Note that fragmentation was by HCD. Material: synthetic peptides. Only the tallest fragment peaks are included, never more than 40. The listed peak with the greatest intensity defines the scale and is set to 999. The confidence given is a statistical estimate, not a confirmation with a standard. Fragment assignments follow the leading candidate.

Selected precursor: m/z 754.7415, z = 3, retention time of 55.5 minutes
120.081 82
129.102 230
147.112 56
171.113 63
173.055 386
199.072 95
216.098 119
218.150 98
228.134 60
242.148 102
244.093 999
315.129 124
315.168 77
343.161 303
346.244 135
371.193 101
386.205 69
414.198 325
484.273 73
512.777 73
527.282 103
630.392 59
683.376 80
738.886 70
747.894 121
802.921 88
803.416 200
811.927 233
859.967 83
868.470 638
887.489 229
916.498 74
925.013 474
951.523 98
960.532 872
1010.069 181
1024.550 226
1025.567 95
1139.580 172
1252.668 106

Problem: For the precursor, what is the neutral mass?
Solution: Take the m/z, subtract 1.00728, multiply what remains by 3, and you get 2261.203 Da.

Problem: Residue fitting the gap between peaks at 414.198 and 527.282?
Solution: The spacing comes out at 113.084. That corresponds to leucine or isoleucine (L/I), residue mass 113.084.

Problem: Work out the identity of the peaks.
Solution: y1 147.112; y2 218.150; y3 346.244; y6 630.392; y9 887.489; y10 1024.550; y10++ 512.777; y11 1139.580; y12 1252.668; y13++ 683.376; y14++ 747.894; y15++ 811.927; y16++ 868.470; y17++ 925.013; y18++ 960.532; y19++ 1010.069; b2 173.055; b3 244.093; b4 343.161; b5 414.198; b6 527.282; y1-H2O 129.102; y14-H2O++ 738.886; y15-H2O++ 802.921; y15-NH3++ 803.416; y16-NH3++ 859.967; y17-NH3++ 916.498; y18-H2O++ 951.523; a3 216.098; a4 315.168; a5 386.205; int(AV) 171.113; int(GAV) 228.134; int(LQ) 242.148; int(EAN) 315.129; int(LQE) 371.193; int(ILQE) 484.273

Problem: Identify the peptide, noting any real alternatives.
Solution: DGAVAILQELLDHGAEANVKAK
Probability: 0.99

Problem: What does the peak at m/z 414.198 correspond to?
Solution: The peak at m/z 414.198 belongs to b5, i.e. the first 5 residues (DGAVA), charge 1+.

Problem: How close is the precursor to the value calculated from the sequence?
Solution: With a calculated m/z of 754.7411, the error comes to +0.5 ppm.